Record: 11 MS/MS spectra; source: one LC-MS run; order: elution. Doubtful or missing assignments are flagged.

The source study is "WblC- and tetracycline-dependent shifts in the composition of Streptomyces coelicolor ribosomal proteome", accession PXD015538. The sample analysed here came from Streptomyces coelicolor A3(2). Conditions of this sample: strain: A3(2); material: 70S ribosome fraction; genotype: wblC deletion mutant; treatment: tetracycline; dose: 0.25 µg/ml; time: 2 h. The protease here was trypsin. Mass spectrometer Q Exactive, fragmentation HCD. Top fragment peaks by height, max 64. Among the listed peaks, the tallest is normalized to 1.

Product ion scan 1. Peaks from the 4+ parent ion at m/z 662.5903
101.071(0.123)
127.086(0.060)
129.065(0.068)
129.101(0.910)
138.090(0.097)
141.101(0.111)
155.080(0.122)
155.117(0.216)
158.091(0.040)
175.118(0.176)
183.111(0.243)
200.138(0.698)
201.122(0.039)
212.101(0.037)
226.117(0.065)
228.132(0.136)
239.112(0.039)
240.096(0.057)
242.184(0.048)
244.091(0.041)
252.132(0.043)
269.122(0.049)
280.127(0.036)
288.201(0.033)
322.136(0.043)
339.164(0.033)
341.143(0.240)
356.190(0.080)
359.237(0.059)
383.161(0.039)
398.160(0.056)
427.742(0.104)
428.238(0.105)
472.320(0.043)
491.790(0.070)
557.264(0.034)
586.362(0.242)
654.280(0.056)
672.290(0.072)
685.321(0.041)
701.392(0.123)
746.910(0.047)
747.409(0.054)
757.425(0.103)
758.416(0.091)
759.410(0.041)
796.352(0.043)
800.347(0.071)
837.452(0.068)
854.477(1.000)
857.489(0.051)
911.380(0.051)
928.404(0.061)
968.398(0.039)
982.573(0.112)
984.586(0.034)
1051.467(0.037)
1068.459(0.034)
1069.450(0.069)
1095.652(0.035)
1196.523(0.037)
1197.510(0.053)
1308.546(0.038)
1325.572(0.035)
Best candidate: NLQQGDRVEN(deam)GPGADIKPGNNLALR 80%; NLQQ(deam)GDRVENGPGADIKPGNNLALR 10%
Protein: Large ribosomal subunit protein uL2 (rplB, Q9L0D7)
Taxon: Streptomyces coelicolor
Matched peaks (top candidate): 854.477: y8 | 200.138: a2 | 586.362: y5 | 341.143: internal PGAD | 175.118: y1 | 228.132: b2 | 101.071: imm. Q | 155.080: internal GP | 982.573: y9 | 427.742: y8(2+) | 757.425: y7 | 356.190: b3 | 491.790: y9(2+) | 129.065: internal GA | 837.452: y8-NH3 | 226.117: internal PGA | 127.086: internal GP-CO | 359.237: y3 | 747.409: y15(2+) iso1 | 269.122: internal PGN | 242.184: internal IK | 746.910: y15(2+) | 472.320: y4 | 244.091: internal GAD | 158.091: y1-NH3 | 383.161: internal PGNN | 212.101: internal GPG | 1095.652: y10 | 288.201: y2 | 339.164: b3-NH3

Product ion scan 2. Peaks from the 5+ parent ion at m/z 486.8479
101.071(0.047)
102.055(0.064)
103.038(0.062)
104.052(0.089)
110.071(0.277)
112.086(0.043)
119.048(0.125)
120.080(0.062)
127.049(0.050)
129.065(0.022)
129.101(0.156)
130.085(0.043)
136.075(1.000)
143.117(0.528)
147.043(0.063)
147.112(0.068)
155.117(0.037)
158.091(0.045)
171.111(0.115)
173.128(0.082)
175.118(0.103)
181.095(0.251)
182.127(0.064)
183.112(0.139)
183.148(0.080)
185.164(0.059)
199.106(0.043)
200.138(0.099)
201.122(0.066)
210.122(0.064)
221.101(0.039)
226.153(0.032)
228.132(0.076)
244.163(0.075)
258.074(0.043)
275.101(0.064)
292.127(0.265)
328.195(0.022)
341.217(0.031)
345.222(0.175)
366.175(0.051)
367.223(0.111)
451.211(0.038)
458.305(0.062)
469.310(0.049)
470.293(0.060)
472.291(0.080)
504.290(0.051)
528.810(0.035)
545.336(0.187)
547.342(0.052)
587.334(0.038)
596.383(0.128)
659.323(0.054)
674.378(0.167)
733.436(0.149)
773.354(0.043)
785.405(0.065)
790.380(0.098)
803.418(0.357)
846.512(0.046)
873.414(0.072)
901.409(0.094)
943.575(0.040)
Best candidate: YQVPERFEGGQMPLHM(ox)RLPK picked at isotope +1 45%; YQVPERFEGGQM(ox)PLHMRLPK picked at isotope +1 10%
Matched peaks (top candidate): 136.075: imm. Y | 110.071: imm. H | 292.127: b2 | 129.101: y1-H2O | 596.383: y5-CH4SO | 104.052: imm. M | 244.163: y2 | 147.112: y1 | 275.101: b2-NH3 | 102.055: imm. E | 120.080: imm. F | 504.290: y8(2+) | 101.071: imm. Q | 112.086: imm. R-NH3 | 130.085: y1-NH3 | 226.153: y2-H2O

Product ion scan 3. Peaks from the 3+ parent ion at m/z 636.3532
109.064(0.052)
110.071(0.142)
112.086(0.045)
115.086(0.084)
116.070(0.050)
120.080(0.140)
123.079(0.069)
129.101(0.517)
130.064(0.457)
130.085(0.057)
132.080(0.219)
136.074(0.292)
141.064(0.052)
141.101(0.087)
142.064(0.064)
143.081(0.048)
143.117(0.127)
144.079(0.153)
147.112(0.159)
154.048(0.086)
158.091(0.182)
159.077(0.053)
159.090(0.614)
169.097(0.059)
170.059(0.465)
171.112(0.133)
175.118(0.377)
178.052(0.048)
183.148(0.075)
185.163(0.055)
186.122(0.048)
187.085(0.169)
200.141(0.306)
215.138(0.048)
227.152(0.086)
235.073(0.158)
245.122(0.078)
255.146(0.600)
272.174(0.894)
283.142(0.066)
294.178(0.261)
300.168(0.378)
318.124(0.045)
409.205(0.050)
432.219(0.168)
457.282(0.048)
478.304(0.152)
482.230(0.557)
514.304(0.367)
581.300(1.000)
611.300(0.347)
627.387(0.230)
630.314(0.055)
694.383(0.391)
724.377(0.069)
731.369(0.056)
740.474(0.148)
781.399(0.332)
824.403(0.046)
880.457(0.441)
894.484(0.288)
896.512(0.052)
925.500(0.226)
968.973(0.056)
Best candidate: AN(deam)GNGKAPLAEAALLGGKPR picked at isotope +1 45%; ANGN(deam)GKAPLAEAALLGGKPR picked at isotope +1 15%
Matched peaks (top candidate): 272.174: y2 | 255.146: y2-NH3 | 175.118: y1 | 514.304: y5 | 627.387: y6 | 158.091: y1-NH3 | 740.474: y7 | 159.077: a2 | 457.282: y4 | 112.086: imm. R-NH3

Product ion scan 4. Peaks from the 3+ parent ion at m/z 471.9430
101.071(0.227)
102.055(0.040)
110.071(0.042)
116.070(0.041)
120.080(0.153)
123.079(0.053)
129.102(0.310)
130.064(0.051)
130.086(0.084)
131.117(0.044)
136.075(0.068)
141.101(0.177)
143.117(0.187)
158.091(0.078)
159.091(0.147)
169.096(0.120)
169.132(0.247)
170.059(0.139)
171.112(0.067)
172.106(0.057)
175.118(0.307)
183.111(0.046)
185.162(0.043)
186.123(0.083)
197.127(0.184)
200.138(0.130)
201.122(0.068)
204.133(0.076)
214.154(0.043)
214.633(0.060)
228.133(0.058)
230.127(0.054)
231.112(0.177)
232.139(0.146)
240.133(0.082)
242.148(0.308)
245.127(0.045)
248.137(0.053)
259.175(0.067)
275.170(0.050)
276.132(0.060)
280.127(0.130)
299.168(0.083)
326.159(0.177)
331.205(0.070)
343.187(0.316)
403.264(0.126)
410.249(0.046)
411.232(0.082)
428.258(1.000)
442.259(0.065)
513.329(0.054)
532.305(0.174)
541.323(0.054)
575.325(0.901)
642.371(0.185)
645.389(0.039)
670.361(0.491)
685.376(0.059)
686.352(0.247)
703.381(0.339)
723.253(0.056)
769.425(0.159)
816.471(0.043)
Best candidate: no peptide assigned

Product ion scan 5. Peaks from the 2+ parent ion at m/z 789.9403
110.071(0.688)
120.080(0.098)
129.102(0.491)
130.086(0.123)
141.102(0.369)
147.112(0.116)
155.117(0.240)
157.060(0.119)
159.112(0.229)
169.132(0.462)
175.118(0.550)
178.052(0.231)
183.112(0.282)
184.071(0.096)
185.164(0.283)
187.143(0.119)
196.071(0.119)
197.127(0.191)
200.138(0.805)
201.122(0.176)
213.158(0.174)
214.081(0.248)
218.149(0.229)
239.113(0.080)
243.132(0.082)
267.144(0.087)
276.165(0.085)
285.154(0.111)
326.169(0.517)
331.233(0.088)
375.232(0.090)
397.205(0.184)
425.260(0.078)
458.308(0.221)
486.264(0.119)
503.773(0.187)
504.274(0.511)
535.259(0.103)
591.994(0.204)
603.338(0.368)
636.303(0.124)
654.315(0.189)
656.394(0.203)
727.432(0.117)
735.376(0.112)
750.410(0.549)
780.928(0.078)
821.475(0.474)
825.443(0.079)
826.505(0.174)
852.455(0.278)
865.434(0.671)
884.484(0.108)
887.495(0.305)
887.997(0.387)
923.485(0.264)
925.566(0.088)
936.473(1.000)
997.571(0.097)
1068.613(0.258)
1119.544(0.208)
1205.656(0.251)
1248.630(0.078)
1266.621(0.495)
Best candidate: GSLTH(cam)TVVAPIDIAK 35%; (cam)-GSLTHTVVAPIDIAK 30%
Matched peaks (top candidate): 200.138: y2-H2O | 110.071: imm. H | 129.102: y1-H2O | 852.455: b8 | 923.485: b9 | 218.149: y2 | 656.394: y6 | 654.315: b6 | 201.122: y2-NH3 | 826.505: y8 | 636.303: b6-H2O | 130.086: y1-NH3 | 727.432: y7 | 147.112: y1 | 735.376: b7-H2O | 535.259: b5-H2O | 925.566: y9 | 331.233: y3

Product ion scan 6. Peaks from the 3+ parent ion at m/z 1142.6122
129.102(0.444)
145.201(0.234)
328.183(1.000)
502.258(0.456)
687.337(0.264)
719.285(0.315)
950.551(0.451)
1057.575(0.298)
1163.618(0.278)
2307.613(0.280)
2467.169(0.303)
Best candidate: DVLLKPVVSEKSYALLDENKYTFVVAPGSNK picked at isotope +2 55%
Matched peaks: 328.183: b3 | 502.258: y5 | 129.102: y1-H2O | 1057.575: b19(2+) | 1163.618: y21-H2O(2+)

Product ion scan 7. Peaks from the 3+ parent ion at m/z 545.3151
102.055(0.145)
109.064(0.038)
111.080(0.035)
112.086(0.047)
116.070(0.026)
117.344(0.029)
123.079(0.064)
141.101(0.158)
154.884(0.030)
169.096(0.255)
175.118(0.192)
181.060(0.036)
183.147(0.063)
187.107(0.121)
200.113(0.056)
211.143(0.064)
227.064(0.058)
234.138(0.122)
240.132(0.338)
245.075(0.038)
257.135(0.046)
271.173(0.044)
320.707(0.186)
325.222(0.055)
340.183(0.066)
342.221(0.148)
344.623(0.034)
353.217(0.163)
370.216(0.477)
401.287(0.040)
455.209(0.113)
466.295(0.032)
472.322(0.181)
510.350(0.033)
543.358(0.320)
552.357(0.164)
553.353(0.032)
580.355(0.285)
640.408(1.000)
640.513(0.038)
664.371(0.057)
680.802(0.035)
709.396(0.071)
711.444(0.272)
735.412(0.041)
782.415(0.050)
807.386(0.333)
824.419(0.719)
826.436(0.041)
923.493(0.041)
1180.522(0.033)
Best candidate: (carb)-RGLPLEDVAPAALLR 90%
PTMs: carbamylation on the N-terminus
Intensity explained: 88%
Protein: Small ribosomal subunit protein uS5 (rpsE, P46790)
Taxon: Streptomyces coelicolor
Matched peaks: 640.408: y6 | 824.419: b7 | 370.216: b3 | 240.132: internal APA | 807.386: b7-NH3 | 543.358: y5 | 580.355: b5 | 711.444: y7 | 169.096: internal AP | 175.118: y1 | 320.707: y6(2+) | 472.322: y4 | 552.357: a5 | 353.217: internal PAAL | 141.101: internal AP-CO | 342.221: a3 | 102.055: imm. E | 234.138: b4(2+) | 455.209: internal PLED | 709.396: b6 | 340.183: internal PLE | 211.143: internal LP | 183.147: internal LP-CO | 227.064: internal ED-H2O | 200.113: b1 | 112.086: imm. R-NH3 | 257.135: b2 | 271.173: y2-NH3 | 923.493: b8 | 401.287: y3 | 245.075: internal ED

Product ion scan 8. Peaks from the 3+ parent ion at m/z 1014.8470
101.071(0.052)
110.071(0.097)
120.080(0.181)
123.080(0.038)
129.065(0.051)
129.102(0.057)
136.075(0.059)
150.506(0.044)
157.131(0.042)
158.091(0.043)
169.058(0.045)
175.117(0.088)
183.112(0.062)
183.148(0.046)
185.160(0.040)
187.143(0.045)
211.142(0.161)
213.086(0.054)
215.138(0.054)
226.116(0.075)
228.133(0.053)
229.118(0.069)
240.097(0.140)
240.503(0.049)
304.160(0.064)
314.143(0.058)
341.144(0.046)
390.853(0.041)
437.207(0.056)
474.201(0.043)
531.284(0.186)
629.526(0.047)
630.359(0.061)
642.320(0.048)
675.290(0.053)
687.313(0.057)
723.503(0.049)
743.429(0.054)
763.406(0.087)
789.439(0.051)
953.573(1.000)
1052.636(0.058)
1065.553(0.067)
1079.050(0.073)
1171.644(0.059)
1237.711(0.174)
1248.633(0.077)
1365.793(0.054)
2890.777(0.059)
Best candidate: AASSGMSPDQFAQAVVEQGQVPLLVGEVAR picked at isotope +1 90%
PTMs: none
Intensity explained: 57%
Protein: Trigger factor (tig, Q9F314)
Taxon: Streptomyces coelicolor
Matched peaks: 953.573: y9 | 531.284: y5 | 120.080: imm. F | 1237.711: y12 | 211.142: internal PL | 175.117: y1 | 229.118: y4-NH3(2+) | 630.359: y6 | 1052.636: y10 | 314.143: internal QGQ | 743.429: y7 | 213.086: internal PD | 1365.793: y13 | 228.133: internal QV | 101.071: imm. Q | 341.144: internal PDQ | 183.148: internal PL-CO | 158.091: y1-NH3

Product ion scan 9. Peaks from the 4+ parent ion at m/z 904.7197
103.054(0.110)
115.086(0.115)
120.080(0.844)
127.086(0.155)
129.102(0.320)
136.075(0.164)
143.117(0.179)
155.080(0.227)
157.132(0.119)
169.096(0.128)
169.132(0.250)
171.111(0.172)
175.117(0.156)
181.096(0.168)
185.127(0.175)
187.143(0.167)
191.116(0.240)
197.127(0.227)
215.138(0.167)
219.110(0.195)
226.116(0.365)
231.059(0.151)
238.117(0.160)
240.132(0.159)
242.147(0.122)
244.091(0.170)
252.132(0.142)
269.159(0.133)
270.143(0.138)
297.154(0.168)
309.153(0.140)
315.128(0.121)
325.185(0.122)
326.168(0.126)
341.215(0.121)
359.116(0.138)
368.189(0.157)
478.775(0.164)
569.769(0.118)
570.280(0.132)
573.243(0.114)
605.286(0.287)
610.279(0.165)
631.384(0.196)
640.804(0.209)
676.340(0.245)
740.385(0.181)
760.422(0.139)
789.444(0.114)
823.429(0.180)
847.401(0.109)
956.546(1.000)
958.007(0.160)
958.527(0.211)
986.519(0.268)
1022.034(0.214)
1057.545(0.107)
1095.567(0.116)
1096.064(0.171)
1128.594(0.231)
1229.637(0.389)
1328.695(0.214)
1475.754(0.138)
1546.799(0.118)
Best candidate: IAANEAGITLDDQLFAGPTAVAFVTGDPVESAKGLR picked at isotope +1 90%
PTMs: none
Intensity explained: 71%
Protein: Large ribosomal subunit protein uL10 (rplJ, P41103)
Taxon: Streptomyces coelicolor
Matched peaks: 956.546: y9 | 120.080: imm. F | 1229.637: y12 | 226.116: internal AGP | 986.519: y20(2+) | 169.132: internal PV-CO | 191.116: internal FA-CO | 1128.594: y11 | 155.080: internal GP | 197.127: internal PV | 1328.695: y13 | 1022.034: y21(2+) | 631.384: y6 | 219.110: internal FA | 740.385: b8 | 823.429: b9-H2O | 143.117: internal GI-CO | 185.127: b2 | 171.111: internal GI | 1096.064: y22(2+) iso1 | 244.091: internal NE | 187.143: internal IT-CO | 215.138: internal IT | 610.279: b7-NH3 | 478.775: y9(2+) | 958.007: y19(2+) | 175.117: y1 | 127.086: internal GP-CO | 231.059: internal DD | 252.132: internal PTA-H2O | 760.422: y7 | 270.143: internal PTA | 359.116: internal DDQ | 1475.754: y14 | 570.280: b6 | 326.168: internal PVE | 242.147: internal QL | 315.128: internal ANE | 157.132: a2 | 1546.799: y15 | 1095.567: y22(2+)

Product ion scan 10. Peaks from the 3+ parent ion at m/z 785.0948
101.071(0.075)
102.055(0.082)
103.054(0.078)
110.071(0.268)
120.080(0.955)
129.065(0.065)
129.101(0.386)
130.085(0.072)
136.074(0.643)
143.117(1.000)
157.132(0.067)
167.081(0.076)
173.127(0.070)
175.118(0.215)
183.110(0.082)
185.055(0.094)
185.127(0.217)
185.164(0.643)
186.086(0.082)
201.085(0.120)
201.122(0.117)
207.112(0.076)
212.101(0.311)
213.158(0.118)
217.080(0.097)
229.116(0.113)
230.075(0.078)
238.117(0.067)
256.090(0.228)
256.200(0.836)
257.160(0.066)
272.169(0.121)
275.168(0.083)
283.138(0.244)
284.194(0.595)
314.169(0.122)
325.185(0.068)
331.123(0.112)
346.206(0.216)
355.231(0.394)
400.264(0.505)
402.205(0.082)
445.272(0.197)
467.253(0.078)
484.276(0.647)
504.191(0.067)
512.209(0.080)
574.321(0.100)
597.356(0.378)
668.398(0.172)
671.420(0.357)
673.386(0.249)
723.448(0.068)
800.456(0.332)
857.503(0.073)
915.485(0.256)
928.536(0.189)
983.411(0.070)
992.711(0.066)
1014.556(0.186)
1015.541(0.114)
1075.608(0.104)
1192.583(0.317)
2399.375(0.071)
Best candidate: (cam)-ILAELAVNDPNAFAALVEVAQK 75%
Matched peaks: 143.117: a1 | 120.080: imm. F | 256.200: a2 | 484.276: b4 | 185.164: internal LV-CO | 284.194: b2 | 355.231: b3 | 129.101: y1-H2O | 597.356: b5 | 212.101: internal PN | 673.386: y6 | 283.138: internal PNA | 185.127: internal LA | 346.206: y3 | 445.272: y4 | 928.536: y9 | 668.398: b6 | 314.169: internal LAE | 201.085: internal AE | 213.158: internal LV | 201.122: internal VE-CO | 229.116: internal VE | 1075.608: y10 | 574.321: y5 | 275.168: y2 | 102.055: imm. E | 186.086: internal NA | 230.075: internal ND | 101.071: imm. Q | 857.503: y8 | 130.085: y1-NH3 | 157.132: internal LA-CO | 257.160: y2-H2O

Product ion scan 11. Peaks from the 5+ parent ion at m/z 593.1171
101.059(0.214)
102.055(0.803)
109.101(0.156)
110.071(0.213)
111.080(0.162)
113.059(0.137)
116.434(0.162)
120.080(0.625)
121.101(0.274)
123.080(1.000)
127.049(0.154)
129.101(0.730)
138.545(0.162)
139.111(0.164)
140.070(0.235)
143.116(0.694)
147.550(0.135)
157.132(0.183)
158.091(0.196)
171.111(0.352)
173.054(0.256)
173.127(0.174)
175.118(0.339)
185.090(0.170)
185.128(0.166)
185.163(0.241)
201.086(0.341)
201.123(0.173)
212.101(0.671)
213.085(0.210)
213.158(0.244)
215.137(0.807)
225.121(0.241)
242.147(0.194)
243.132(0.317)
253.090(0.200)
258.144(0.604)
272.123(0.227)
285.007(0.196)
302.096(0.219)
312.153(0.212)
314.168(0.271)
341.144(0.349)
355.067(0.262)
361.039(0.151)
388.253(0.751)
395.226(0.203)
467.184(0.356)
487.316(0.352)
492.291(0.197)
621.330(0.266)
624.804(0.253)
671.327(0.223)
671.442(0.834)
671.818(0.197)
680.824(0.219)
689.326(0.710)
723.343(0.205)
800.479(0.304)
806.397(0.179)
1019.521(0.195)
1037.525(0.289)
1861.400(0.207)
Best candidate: ELSIKHDVDPNEVVAVGDEIEALVLQK picked at isotope +2 90%
PTMs: none
Intensity explained: 47%
Protein: Small ribosomal subunit protein bS1 (rpsA, Q9S2K5)
Taxon: Streptomyces coelicolor
Matched peaks: 671.442: y6 | 215.137: a2 | 102.055: a1 | 388.253: y3 | 129.101: y1-H2O | 689.326: b12(2+) | 258.144: y2-NH3 | 467.184: internal HDVD | 487.316: y4 | 341.144: internal PNE | 243.132: b2 | 800.479: y7 | 1037.525: b9 | 314.168: internal IEA | 624.804: b11(2+) | 225.121: b2-H2O | 272.123: internal VGD | 302.096: internal GDE | 680.824: b12-NH3(2+) | 110.071: imm. H | 312.153: b3-H2O | 1019.521: y19(2+) | 806.397: b7-NH3